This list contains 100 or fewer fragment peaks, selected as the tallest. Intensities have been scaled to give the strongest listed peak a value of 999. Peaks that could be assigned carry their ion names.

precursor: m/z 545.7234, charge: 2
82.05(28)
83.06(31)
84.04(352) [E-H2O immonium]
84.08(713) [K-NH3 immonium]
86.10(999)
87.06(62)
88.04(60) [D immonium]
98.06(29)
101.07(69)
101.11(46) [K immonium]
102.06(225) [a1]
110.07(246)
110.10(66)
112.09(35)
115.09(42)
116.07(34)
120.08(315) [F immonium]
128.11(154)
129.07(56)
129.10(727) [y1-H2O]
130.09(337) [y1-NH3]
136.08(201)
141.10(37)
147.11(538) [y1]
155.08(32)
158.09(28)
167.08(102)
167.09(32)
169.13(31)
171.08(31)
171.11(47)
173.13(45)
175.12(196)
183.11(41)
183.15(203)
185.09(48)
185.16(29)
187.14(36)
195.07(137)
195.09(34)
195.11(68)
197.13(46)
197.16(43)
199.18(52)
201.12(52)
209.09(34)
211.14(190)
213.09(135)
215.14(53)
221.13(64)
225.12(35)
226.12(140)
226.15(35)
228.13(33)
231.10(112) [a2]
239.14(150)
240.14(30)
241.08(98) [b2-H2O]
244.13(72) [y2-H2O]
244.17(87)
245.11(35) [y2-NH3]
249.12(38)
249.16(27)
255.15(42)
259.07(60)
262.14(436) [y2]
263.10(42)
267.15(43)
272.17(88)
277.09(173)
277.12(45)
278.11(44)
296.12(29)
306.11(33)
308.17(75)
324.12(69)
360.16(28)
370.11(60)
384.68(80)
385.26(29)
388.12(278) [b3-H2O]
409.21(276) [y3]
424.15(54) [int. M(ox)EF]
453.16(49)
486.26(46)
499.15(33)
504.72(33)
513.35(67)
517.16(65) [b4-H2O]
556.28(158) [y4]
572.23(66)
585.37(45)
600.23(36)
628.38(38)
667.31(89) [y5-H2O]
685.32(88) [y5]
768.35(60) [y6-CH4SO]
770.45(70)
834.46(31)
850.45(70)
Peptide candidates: {"EEM(ox)EFFDK": "firm"}
Modified residues: oxidation on M3
Precursor mass error: -0.2 ppm
Bonds covered: 5 of 7
Protein's organism: Saccharomyces cerevisiae
Measured neutral mass: 1089.432 Da
Order not fixed by the main ion series: E1-M3

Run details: Sample source (organism): Saccharomyces cerevisiae. Sample details: material: purified Dot1p protein (gel band). The proteins underwent trypsin digestion. Recorded on Q Exactive HF.